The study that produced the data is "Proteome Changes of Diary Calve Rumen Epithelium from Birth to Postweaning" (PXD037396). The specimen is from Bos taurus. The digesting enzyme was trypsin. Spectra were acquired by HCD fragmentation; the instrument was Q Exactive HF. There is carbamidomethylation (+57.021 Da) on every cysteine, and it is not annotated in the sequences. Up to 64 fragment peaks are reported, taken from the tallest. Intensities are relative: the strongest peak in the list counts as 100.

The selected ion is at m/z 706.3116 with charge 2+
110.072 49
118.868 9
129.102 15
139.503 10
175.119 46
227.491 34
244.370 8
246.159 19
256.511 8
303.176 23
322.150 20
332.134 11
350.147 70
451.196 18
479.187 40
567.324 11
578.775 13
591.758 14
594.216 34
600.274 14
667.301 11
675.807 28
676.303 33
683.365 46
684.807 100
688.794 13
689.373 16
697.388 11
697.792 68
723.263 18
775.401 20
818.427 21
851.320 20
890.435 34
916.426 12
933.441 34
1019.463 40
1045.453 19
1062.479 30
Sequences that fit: {"[Gln->pyro-Glu]-QTHEDEETRQR": "99%"}
Mods: cyclisation to pyroglutamate on the N-terminus
Matched intensity: 53%
Cleavages seen: 7 of 10
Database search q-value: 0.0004
Measured neutral mass: 1410.609 Da
Residues whose order the peaks leave open: Q1-T2, E7-R9
What each peak is: {"b3": 350.147, "p-NH3 2+": 697.792, "imm H": 110.072, "y1": 175.119, "b4": 479.187, "y7": 933.441, "b5": 594.216, "y8": 1062.479, "y2": 303.176, "y6": 818.427, "a3": 322.150, "y8-NH3": 1045.453, "a4": 451.196, "b6": 723.263, "y5": 689.373, "y9 2+": 600.274, "y9-NH3 2+": 591.758, "y7-NH3": 916.426, "b3-H2O": 332.134}